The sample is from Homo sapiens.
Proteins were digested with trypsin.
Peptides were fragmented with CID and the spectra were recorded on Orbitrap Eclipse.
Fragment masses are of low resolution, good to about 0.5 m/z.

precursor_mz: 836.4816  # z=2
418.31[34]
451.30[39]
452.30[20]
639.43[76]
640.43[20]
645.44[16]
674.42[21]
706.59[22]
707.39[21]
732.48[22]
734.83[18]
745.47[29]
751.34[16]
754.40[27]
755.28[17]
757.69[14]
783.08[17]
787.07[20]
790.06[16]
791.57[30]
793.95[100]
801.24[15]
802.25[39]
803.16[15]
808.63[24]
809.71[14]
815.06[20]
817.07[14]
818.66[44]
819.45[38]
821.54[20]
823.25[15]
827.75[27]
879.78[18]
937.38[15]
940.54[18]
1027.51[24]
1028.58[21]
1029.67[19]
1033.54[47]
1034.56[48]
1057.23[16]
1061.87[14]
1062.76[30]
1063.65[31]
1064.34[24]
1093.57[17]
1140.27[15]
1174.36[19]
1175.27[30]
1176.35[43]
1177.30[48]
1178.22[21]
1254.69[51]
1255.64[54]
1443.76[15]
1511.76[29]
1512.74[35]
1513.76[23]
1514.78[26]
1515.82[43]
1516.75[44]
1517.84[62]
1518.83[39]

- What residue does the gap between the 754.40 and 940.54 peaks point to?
  A difference of 186.14 is observed; it matches tryptophan (W), residue mass 186.08.

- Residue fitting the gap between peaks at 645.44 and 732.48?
  The gap amounts to 87.04; the matching residue is serine (S) at residue mass 87.03.

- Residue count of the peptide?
  Residues: 10.

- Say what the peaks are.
  451.30 → y1 +K(tmtpro)
639.43 → y3 +TS
754.40 → y4 +D
940.54 → y5 +W
1027.51 → y6 +S
1254.69 → y9 +GGL
418.31 → b1 +(tmtpro)-I
645.44 → b4 +GGL
732.48 → b5 +S
1033.54 → b7 +WD
827.75 → precursor-H2O 2+
640.43 → y3 isotope
755.28 → y4 isotope

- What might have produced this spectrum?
  (tmtpro)-IGGLSWDTSK(tmtpro)
Confidence: high

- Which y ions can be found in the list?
  y1, y3, y4, y5, y6 and y9.

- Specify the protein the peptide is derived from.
  Heterogeneous nuclear ribonucleoprotein D-like (HNRNPDL, O14979), residues 152 to 161.

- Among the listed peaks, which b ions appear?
  b1, b4, b5 and b7.

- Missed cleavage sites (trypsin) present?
  Count: 0.